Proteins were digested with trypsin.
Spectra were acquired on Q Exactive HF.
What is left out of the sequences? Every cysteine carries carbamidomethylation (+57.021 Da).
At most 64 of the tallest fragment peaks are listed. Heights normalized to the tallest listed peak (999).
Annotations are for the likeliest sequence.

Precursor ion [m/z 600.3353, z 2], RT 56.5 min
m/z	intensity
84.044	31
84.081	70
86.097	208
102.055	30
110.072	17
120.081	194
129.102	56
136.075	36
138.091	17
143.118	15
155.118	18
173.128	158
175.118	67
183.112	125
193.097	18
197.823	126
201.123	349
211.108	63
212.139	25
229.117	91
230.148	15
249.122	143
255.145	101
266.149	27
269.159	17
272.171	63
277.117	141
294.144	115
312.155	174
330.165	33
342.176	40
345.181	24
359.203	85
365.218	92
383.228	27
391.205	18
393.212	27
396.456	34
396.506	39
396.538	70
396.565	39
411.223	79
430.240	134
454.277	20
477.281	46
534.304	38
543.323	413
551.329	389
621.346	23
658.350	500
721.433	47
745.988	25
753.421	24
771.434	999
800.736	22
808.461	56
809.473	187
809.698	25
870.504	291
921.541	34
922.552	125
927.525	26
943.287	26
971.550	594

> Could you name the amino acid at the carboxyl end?
The residue is arginine (R).

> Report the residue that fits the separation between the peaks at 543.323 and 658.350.
Subtraction gives 115.027, which matches the residue mass of aspartate (D) (115.027).

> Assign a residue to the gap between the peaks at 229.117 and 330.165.
The gap amounts to 101.048; the matching residue is threonine (T) at residue mass 101.048.

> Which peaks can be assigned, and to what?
{"y1 +R": 175.12, "y2 +P": 272.17, "y3 +S": 359.20, "y4 +A": 430.24, "y5 +L": 543.32, "y6 +D": 658.35, "y7 +L": 771.43, "y8 +V": 870.50, "y9 +T": 971.55, "b2 +EV": 229.12, "b3 +T": 330.17, "y2-NH3": 255.15, "y3-NH3": 342.18, "y7-H2O": 753.42, "b2-H2O": 211.11, "b3-H2O": 312.16, "b4-H2O": 411.22, "a1": 102.06, "a2": 201.12, "imm E-H2O": 84.04, "imm L/I": 86.10}

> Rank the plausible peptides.
EVTVLDLASPR
Match confidence: 99%

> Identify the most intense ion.
The peak at m/z 771.434 comes from y7, that is, the last 7 residues (LDLASPR), charge 1+.